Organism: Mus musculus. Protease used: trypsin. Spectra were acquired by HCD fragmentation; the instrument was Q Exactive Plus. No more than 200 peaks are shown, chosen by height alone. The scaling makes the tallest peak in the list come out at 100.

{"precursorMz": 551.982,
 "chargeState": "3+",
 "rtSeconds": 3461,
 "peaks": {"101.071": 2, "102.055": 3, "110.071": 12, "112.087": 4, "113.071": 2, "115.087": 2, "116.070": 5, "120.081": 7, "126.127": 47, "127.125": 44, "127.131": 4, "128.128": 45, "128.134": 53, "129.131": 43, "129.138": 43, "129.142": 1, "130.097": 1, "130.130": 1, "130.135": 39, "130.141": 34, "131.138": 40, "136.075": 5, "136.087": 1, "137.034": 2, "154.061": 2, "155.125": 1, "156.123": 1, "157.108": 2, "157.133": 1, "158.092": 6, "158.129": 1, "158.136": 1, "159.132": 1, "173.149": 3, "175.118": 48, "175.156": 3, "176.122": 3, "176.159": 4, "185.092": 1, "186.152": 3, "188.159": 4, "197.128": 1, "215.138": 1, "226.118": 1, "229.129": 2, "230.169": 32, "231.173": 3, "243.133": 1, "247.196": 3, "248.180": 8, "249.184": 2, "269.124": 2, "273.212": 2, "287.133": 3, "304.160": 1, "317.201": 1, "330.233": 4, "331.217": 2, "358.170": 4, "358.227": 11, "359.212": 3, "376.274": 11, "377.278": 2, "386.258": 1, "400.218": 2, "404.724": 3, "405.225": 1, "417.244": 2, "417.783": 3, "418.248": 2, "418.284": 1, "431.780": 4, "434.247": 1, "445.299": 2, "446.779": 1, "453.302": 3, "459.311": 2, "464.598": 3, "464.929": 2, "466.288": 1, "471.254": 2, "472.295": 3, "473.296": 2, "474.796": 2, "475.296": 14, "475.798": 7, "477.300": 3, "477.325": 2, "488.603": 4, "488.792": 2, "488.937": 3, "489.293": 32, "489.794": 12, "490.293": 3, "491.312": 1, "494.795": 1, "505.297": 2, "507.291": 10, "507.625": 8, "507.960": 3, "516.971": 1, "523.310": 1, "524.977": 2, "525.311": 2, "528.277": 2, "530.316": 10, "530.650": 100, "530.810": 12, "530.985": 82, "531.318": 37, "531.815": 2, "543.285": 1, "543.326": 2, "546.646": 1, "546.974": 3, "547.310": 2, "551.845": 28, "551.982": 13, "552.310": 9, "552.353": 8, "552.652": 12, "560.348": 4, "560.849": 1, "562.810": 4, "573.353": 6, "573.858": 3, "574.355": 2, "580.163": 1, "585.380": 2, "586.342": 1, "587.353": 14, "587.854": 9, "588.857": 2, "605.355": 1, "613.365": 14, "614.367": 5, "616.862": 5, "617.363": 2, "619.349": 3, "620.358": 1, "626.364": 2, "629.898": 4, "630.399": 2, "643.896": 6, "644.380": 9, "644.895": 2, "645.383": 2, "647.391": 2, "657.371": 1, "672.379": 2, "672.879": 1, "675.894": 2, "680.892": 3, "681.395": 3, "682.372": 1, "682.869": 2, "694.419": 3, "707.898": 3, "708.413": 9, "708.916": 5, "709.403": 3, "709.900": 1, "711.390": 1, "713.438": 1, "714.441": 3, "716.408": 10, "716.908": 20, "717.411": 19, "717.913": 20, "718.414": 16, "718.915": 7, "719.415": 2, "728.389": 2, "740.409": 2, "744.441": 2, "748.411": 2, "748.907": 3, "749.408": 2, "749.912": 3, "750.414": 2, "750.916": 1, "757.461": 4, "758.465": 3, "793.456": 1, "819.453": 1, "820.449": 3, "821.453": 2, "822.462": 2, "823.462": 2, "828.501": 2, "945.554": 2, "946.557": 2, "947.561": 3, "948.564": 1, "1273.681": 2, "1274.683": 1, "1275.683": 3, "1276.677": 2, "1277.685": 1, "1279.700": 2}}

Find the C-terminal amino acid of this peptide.
That is arginine (R).

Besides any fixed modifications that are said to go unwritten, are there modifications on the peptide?
Yes. Modification list: a TMT 6/10/11-plex tag on the N-terminus, a TMT 6/10/11-plex tag on K3 and oxidation on M5.

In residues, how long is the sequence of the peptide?
The peptide has 9 residues.

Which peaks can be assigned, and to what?
y1+ +R: 175.118
y2+ +E: 304.160
y3+ +L: 417.244
b1+ +(+229.16)-Q: 358.227
b2+ +F: 505.297
b3++ +K(+229.16): 431.780
b4++ +D: 489.293
b5++ +M(+15.99): 562.810
b6++ +L: 619.349
b7++ +L: 675.894
b8++ +E: 740.409
y1-H2O+: 157.108
y1-NH3+: 158.092
y2-NH3+: 287.133
y3-NH3+: 400.218
y5-CH4SO+: 613.365
y6-CH4SO+: 728.389
a1+: 330.233
a2+: 477.300
precursor-CH4SO+++: 530.650
precursor+++: 551.982
int(FK(+229.16)D): 620.358
immonium Q: 101.071
immonium E: 102.055
immonium R-NH3: 112.087
immonium F: 120.081
intact tag: 230.169
tag reporter: 126.127
tag reporter: 127.125
tag reporter: 127.131
tag reporter: 128.128
tag reporter: 128.134
tag reporter: 129.131
tag reporter: 129.138
tag reporter: 129.142
tag reporter: 130.130
tag reporter: 130.135
tag reporter: 130.141
tag reporter: 131.138
y1+ iso1: 176.122
intact tag iso1: 231.173
b4++ iso1: 489.794
b4++ iso2: 490.293
precursor-CH4SO+++ iso1: 530.985
precursor-CH4SO+++ iso2: 531.318
y5-CH4SO+ iso1: 614.367

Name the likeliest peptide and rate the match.
(+229.16)-QFK(+229.16)DM(+15.99)LLER, secure